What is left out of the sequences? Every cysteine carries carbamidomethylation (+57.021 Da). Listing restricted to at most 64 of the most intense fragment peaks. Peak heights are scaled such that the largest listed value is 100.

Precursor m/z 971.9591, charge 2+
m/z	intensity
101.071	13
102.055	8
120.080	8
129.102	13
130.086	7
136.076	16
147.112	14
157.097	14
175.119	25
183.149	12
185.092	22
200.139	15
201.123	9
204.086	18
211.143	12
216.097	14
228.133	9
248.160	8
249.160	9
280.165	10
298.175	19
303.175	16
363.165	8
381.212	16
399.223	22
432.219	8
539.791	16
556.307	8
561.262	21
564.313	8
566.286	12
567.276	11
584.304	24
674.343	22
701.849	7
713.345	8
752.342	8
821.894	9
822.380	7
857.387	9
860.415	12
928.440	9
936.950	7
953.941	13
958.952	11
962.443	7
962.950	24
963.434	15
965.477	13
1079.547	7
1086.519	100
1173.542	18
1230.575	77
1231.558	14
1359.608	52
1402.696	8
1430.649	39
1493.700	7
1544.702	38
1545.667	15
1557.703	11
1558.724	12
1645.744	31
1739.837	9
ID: SPLTNAEGSPEWIEEQR (confidence 0.99)
Chemical formula: C83H127N23O31
Precursor error: -1.6 ppm
Share of listed intensity explained: 70%
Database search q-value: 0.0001
Fragment ions: 101.07 imm(Q); 102.06 imm(E); 157.10 a2; 175.12 y1; 183.15 internal PL-CO; 185.09 b2; 211.14 internal PL; 216.10 internal TN; 280.17 b3-H2O; 298.18 b3; 303.18 y2; 381.21 b4-H2O; 399.22 b4; 432.22 y3; 556.31 a6; 561.26 y4; 566.29 b6-H2O; 567.28 b6-NH3; 584.30 b6; 674.34 y5; 713.35 b7; 857.39 b9; 860.42 y6; 928.44 y16++; 962.95 prec-H2O++; 963.43 prec-NH3++; 1086.52 y8; 1173.54 y9; 1230.58 y10; 1359.61 y11; 1430.65 y12; 1493.70 b14-H2O; 1544.70 y13; 1645.74 y14

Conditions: This sample is of Marchantia polymorpha origin. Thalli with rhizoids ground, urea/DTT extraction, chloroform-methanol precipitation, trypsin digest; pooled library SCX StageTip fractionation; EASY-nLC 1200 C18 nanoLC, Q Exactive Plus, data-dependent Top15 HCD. Sample conditions: run type: fraction series; material: thallus with rhizoids; pooled conditions: Tak-1, Tak-2, Mpfer-1, Mpmri-1; extract: strong cation exchange fractionation; fraction: SCX fraction 5. Proteins were subjected to digestion with trypsin. The measurements used Q Exactive Plus as the mass spectrometer and HCD for fragmentation.